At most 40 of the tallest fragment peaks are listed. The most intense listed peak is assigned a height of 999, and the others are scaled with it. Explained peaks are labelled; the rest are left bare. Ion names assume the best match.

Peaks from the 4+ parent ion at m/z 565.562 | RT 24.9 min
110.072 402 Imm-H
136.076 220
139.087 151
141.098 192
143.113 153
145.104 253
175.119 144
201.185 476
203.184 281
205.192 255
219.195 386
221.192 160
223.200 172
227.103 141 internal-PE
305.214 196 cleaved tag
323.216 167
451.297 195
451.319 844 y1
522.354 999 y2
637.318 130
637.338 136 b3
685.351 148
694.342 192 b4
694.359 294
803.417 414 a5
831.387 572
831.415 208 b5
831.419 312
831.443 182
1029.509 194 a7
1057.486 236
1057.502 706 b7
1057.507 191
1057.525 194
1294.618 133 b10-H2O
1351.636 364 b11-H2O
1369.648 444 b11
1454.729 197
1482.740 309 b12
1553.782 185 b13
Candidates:
1. [iTRAQ8plex]-SNMGHPEPASGLAALAK[iTRAQ8plex], very strong, 99%
Modifications: an iTRAQ 8-plex tag on the N-terminus and an iTRAQ 8-plex tag on K17
Elemental formula: C84[13C]14H163N27[15N]2O29S
Intensity explained: 51%
Residues whose order the peaks leave open: S1-M3, P6-E7, P8-G11, A14-L15

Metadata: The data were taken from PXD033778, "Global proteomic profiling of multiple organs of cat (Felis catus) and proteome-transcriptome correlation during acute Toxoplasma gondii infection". The sample under study is from Felis catus. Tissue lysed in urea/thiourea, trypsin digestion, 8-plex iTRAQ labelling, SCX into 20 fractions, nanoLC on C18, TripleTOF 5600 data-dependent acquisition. Sample details: time: 7 days post-infection. Proteins were cut into peptides with trypsin. MS used: TripleTOF 5600.